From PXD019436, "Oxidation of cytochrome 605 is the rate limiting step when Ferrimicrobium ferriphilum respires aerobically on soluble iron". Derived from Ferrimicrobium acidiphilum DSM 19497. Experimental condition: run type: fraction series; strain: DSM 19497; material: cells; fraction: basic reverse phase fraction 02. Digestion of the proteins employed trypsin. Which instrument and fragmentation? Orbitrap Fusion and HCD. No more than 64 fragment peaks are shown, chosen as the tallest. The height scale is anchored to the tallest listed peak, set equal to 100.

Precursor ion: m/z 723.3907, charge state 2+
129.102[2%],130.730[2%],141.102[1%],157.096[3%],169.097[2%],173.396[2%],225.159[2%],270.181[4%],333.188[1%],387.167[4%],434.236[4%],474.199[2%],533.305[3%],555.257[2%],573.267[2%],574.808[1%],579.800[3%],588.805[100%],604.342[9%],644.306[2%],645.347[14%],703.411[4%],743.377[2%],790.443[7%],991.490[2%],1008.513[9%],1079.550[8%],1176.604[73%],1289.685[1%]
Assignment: GVIPAW(+31.99)SVAVTGTR
Confidence: probable
Intensity explained: 97%; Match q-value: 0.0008; Taxon: Ferrimicrobium acidiphilum; Observed mass: 1444.767 Da
Ion assignments:
- y3 +GTR, 333.188
- y4 +T, 434.236
- y5 +V, 533.305
- y6 +A, 604.342
- y7 +V, 703.411
- y8 +S, 790.443
- y9 +W(+31.99), 1008.513
- y10 +A, 1079.550
- y11 +P, 1176.604
- y11 2+, 588.805
- y12 +I, 1289.685
- y12 2+, 645.347
- b2 +GV, 157.096
- b3 +I, 270.181
- b7, 743.377
- y9-NH3, 991.490
- y11-H2O 2+, 579.800
- a2, 129.102
- int(PA-CO), 141.102
- int(PA), 169.097
- int(PAW(+31.99)), 387.167
- int(PAW(+31.99)S), 474.199
- int(PAW(+31.99)SV), 573.267
- int(PAW(+31.99)SVA), 644.306